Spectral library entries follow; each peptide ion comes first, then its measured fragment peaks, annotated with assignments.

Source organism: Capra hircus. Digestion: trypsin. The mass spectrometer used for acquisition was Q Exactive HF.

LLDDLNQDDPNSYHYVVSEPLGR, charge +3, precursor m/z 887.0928
183.112	0.10
199.180	0.86 = a2+
211.144	0.03 = internal PL
212.102	0.07 = internal PN
215.139	0.05
227.175	0.38 = b2+
231.061	0.10 = internal DD
243.108	0.09 = internal NQ
267.242	0.05
295.238	0.06
298.139	0.05
299.135	0.07 = internal PNS
301.129	0.07 = internal YH
342.202	0.22 = b3+
344.145	0.47 = internal LDD
411.224	0.09
425.250	0.07 = y4-NH3+
429.234	0.09 = a4+
438.126	0.03
439.219	0.06 = b4-H2O+
442.277	0.61 = y4+
457.229	0.51 = b4+
473.163	0.10 = internal NQDD
524.306	0.05
542.317	0.14 = a5+
570.312	0.06 = b5+
571.318	0.10 = y5+
578.808	0.11 = y10++
586.246	0.07
599.256	0.09 = internal PNSYH
658.351	0.50 = y6+
684.354	0.03 = b6+
701.275	0.04
703.856	0.05 = y12++
757.419	0.54 = y7+
760.875	0.06 = y13++
800.464	0.06
809.403	1.00 = y14++
856.487	0.45 = y8+
861.386	0.05
866.916	0.23 = y15++
915.923	0.05 = y16-NH3++
924.430	0.21 = y16++
924.932	0.34 = y16++ isotope
979.950	0.27 = y17-NH3++
988.457	0.12 = y17++
1019.552	0.59 = y9+
1028.461	0.12
1037.472	0.13
1045.483	0.37 = y18++
1102.021	0.13 = y19++
1156.610	0.42 = y10+
1159.531	0.09 = y20++
1208.537	0.08 = y21-NH3++
1217.553	0.26
1275.633	0.03
1279.588	0.03
1319.683	0.10 = y11+
1376.685	0.05
1406.708	0.07 = y12+
1407.707	0.08 = y12+ isotope
1617.802	0.25 = y14+
1732.828	0.05 = y15+
1776.763	0.03
Probability correct: 0.99

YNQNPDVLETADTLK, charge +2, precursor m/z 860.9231
120.081	0.07
129.102	0.18 = y1-H2O+
136.076	0.66 = Imm-Y
147.113	0.17 = y1+
175.119	0.07
197.128	0.06
198.087	0.12
213.087	0.12 = internal PD
225.098	0.07
226.082	0.13
233.092	0.17
243.109	0.34 = internal NQ
260.197	0.08 = y2+
261.087	0.08 = b2-NH3+
278.113	0.36 = b2+
295.139	0.09
300.154	0.03
312.155	0.16 = internal PDV
330.108	0.07
340.124	0.03
357.152	0.04 = internal NQN
361.245	0.10 = y3+
367.136	0.03
389.144	0.11 = b3-NH3+
406.172	0.22 = b3+
425.240	0.03 = internal PDVL
438.161	0.03
441.141	0.04
457.249	0.07
475.194	0.03
476.270	0.08 = y4+
486.161	0.10
497.234	0.03
503.188	0.10 = b4-NH3+
520.216	0.10 = b4+
537.231	0.04
547.309	0.08 = y5+
554.283	0.04 = internal PDVLE
601.318	0.08 = y11++
648.354	0.21 = y6+
708.352	0.02
713.361	0.03 = y13-H2O++
714.357	0.03
715.267	0.04 = b6-NH3+
726.367	0.03
759.384	0.04 = y7-H2O+
777.400	0.18 = y7+
814.333	0.03 = b7-NH3+
841.389	0.02
890.481	0.37 = y8+
908.464	0.07
924.422	0.03
942.440	0.03
989.551	0.14 = y9+
998.512	0.02
1089.516	0.02
1093.479	0.02
1104.581	0.07 = y10+
1183.626	0.06 = y11-H2O+
1201.631	1.00 = y11+
1263.585	0.06
1315.669	0.23 = y12+
1443.730	0.03 = y13+
1568.741	0.02
Probability correct: 0.99

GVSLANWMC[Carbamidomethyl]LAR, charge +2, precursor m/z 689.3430
102.055	0.10
120.081	0.58
129.102	1.00 = a2+
136.076	0.38
147.113	0.11
157.097	0.42 = b2+
173.128	0.41 = internal SL-CO
185.128	0.09 = internal LA
201.123	0.35 = internal SL
226.118	0.38 = b3-H2O+
244.129	0.45 = b3+
254.150	0.05 = internal SLA-H2O
272.159	0.06 = internal SLA
294.182	0.06
297.155	0.06
311.207	0.08
315.166	0.04
329.182	0.08
339.202	0.12 = b4-H2O+
357.212	0.03 = b4+
359.241	0.06 = y3+
365.218	0.04
372.166	0.04 = internal ANW
400.255	0.06 = a5+
410.238	0.04 = b5-H2O+
418.698	0.01 = y6++
428.250	0.03 = b5+
432.169	0.03 = internal NWM
436.220	0.01
479.260	0.02
497.273	0.02
503.247	0.02
507.257	0.02
519.270	0.26 = y4+
525.266	0.02 = b6-NH3+
571.266	0.01
598.260	0.01
602.782	0.05 = y10-NH3++
632.838	0.01
635.331	0.01
643.823	0.01
650.311	0.39 = y5+
659.347	0.02
672.337	0.01
680.825	0.02 = precursor-NH3++
711.343	0.01 = b7-NH3+
772.431	0.02
814.389	0.01
820.357	0.01
836.389	0.34 = y6+
873.476	0.02
888.420	0.01
915.393	0.01
933.402	0.02 = y7-NH3+
950.432	0.52 = y7+
953.432	0.02
984.545	0.04
1004.438	0.06 = y8-NH3+
1021.470	0.48 = y8+
1024.469	0.02
1134.550	0.06 = y9+
1135.556	0.07 = y9+ isotope
1204.546	0.02
1221.586	0.16 = y10+
Probability correct: 0.99

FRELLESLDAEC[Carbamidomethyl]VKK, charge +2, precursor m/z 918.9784
129.102	1.00 = y1-H2O+
133.043	0.17 = Imm-C(cam)
136.076	0.08
147.113	0.22 = y1+
173.128	0.03
199.180	0.02
201.087	0.03 = internal AE
228.170	0.14 = internal VK
232.111	0.07 = internal C[Carbamidomethyl]V-CO
257.196	0.11 = y2-H2O+
260.106	0.06 = internal C[Carbamidomethyl]V
270.108	0.06
275.207	0.57 = y2+
287.150	0.17 = b2-NH3+
290.080	0.05 = internal EC[Carbamidomethyl]
304.176	0.08 = b2+
316.150	0.04 = internal SLD
361.117	0.05 = internal AEC[Carbamidomethyl]
369.175	0.02
374.276	0.10 = y3+
385.135	0.02
388.201	0.04 = internal C[Carbamidomethyl]VK
416.192	0.09 = b3-NH3+
433.219	0.05 = b3+
460.188	0.02 = internal AEC[Carbamidomethyl]V
534.307	0.27 = y4+
543.784	0.02
546.303	0.05 = b4+
552.290	0.11 = b9++
587.809	0.06 = b10++
643.323	0.02 = b11-H2O++
652.327	0.06 = b11++
659.386	0.13 = b5+
663.347	0.06 = y5+
686.839	0.07
732.345	0.06 = b12++
734.385	0.35 = y6+
788.429	0.27 = b6+
845.927	0.08 = b14++
849.414	0.08 = y7+
854.931	0.26
873.475	0.12
910.472	0.23 = precursor-NH3++
961.555	0.02
962.496	0.02 = y8+
965.484	0.02
988.545	0.14 = b8+
1049.530	0.12 = y9+
1103.571	0.65 = b9+
1174.605	0.17 = b10+
1178.574	0.08 = y10+
1275.658	0.08 = a11+
1291.649	0.05 = y11+
1303.651	0.55 = b11+
1372.673	0.19
1404.748	0.03 = y12+
1405.734	0.04
1435.694	0.12 = a12+
1463.682	0.33 = b12+
1471.739	0.04
1533.792	0.09 = y13+
1534.758	0.45 = a13+
1562.748	0.44 = b13+
1690.842	0.11 = b14+
Probability correct: 0.99